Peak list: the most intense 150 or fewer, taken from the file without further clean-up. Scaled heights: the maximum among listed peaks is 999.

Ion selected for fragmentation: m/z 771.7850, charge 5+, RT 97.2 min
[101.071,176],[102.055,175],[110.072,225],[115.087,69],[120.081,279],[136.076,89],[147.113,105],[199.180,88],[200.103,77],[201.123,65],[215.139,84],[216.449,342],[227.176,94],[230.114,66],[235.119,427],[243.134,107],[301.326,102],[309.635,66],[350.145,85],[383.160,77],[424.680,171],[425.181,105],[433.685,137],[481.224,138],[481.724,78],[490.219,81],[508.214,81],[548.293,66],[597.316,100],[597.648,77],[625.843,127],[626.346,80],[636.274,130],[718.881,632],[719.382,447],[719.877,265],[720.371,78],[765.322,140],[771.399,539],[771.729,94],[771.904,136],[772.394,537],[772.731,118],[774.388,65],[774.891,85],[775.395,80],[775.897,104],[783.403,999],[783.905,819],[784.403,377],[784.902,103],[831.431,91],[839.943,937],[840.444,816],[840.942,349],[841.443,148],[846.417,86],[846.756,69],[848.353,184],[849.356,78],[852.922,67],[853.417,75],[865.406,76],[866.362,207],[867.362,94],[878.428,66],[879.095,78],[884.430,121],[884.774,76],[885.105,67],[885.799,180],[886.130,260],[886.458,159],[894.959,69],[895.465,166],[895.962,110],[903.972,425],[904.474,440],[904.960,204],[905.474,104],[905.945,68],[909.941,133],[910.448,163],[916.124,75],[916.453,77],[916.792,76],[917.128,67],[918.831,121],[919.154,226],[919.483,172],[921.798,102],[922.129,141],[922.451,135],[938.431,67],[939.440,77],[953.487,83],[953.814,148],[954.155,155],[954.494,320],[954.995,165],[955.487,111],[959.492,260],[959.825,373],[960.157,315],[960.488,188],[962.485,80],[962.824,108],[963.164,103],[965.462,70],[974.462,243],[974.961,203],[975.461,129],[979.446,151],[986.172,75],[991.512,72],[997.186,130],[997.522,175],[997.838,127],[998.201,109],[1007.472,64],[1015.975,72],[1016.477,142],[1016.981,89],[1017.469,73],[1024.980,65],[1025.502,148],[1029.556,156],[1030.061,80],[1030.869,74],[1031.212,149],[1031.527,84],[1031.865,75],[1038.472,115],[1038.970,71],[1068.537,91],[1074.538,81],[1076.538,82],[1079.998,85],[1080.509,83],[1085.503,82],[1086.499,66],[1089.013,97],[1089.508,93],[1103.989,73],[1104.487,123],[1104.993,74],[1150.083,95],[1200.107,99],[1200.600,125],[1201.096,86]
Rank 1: HPN[Deamidated]GTQETILLNHTFNETQIEWFRAGSALNRMK, probability 0.98
Modified residues: deamidation on N3 | Chemical formula: C169H260N50O52S | Monoisotopic mass: 3853.8958 Da | Matched intensity: 67% | Bond coverage: 19 of 32 | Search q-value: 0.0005 | Protein match: Aconitate hydratase, mitochondrial (Aco2, Q99KI0) | Location: 744-776 | Precursor neutral mass: 3853.889 Da | Residues whose order the peaks leave open: H1-P2, G4-T5, L11-H13, T14-F15, F23-L29, N30-M32
Ions assigned: y_1 at 147.113 | y_4 at 548.293 | y_11++ at 625.843 | y_12++ at 718.881 | y_13++ at 783.403 | y_14++ at 839.943 | y_15++ at 903.972 | y_16++ at 954.494 | y_20++ at 1200.107 | y_23+++ at 921.798 | y_24+++ at 959.492 | y_25+++ at 997.186 | y_26+++ at 1030.869 | b_2 at 235.119 | b_3 at 350.145 | b_5 at 508.214 | b_6 at 636.274 | b_7 at 765.322 | b_7++ at 383.160 | b_8 at 866.362 | b_8++ at 433.685 | b_9 at 979.446 | b_15++ at 852.922 | b_16++ at 909.941 | b_17++ at 974.462 | b_18++ at 1024.980 | b_19++ at 1089.013 | y_13-H2O++ at 774.388 | y_13-NH3++ at 774.891 | y_14-NH3++ at 831.431 | y_15-H2O++ at 894.959 | y_15-NH3++ at 895.465 | b_6-H2O++ at 309.635 | b_8-H2O at 848.353 | b_8-H2O++ at 424.680 | b_9-H2O++ at 481.224 | b_17-H2O++ at 965.462 | b_18-H2O++ at 1015.975 | b_18-NH3++ at 1016.477 | b_19-H2O++ at 1079.998 | IL-CO internal at 199.180 | TI internal at 215.139 | IL internal at 227.176 | TQ internal at 230.114 | IE internal at 243.134 | immonium Q at 101.071 | immonium E at 102.055 | immonium H at 110.072 | immonium F at 120.081 | b_8-H2O++ 13C at 425.181 | b_9-H2O++ 13C at 481.724 | y_11++ 13C at 626.346 | y_12++ 13C at 719.382 | y_12++ 13C2 at 719.877 | y_13-NH3++ 13C at 775.395 | y_13-NH3++ 13C2 at 775.897 | y_13++ 13C at 783.905 | y_13++ 13C2 at 784.403 | y_13++ 13C3 at 784.902 | y_14++ 13C at 840.444 | y_14++ 13C2 at 840.942 | y_14++ 13C3 at 841.443 | b_8-H2O 13C at 849.356 | b_15++ 13C at 853.417 | b_8 13C at 867.362 | y_15-NH3++ 13C at 895.962 | y_15++ 13C at 904.474 | b_16++ 13C at 910.448 | y_23+++ 13C at 922.129 | y_16++ 13C at 954.995 | y_24+++ 13C at 959.825 | y_24+++ 13C2 at 960.157 | y_24+++ 13C3 at 960.488 | b_17++ 13C at 974.961 | b_17++ 13C2 at 975.461 | y_25+++ 13C at 997.522 | b_18-NH3++ 13C at 1016.981 | y_26+++ 13C at 1031.212 | b_19-H2O++ 13C at 1080.509 | b_19++ 13C at 1089.508 | y_20++ 13C at 1200.600 | y_20++ 13C2 at 1201.096

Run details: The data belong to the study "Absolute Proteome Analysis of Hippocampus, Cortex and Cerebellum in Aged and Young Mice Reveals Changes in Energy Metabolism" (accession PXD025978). Species: Mus musculus. Sample details: strain: C57BL/10J; extract: SDS lysate, MED FASP LysC and trypsin digest. The proteins had been digested by trypsin. Fragmentation: HCD; instrument: Q Exactive HF.